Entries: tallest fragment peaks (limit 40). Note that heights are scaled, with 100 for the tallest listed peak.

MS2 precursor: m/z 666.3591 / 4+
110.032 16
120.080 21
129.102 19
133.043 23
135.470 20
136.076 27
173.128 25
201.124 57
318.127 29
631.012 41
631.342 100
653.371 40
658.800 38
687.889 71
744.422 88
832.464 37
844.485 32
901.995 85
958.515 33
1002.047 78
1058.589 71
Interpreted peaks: int LS-CO 173.128, int LS 201.124, b3 318.127, y11^2+ 631.342, y12^2+ 687.889, y13^2+ 744.422, y15^2+ 844.485, y16^2+ 901.995, y18^2+ 1002.047, y19^2+ 1058.589
Best hit: TSETQLSLDSLIISIKDKESEVAR - fairly confident, 90%
Modified residues: none | Theoretical neutral mass: 2661.4073 Da | Explained intensity: 67% | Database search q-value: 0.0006 | Measured neutral mass: 2661.407 Da

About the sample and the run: The sample under study is from Lepeophtheirus salmonis. Recorded for this sample: material: cement (egg string material); time: adult female; extract: SDS-PAGE gel band at 100 kDa. Proteolysis: trypsin. Acquisition: HCD on Orbitrap Eclipse.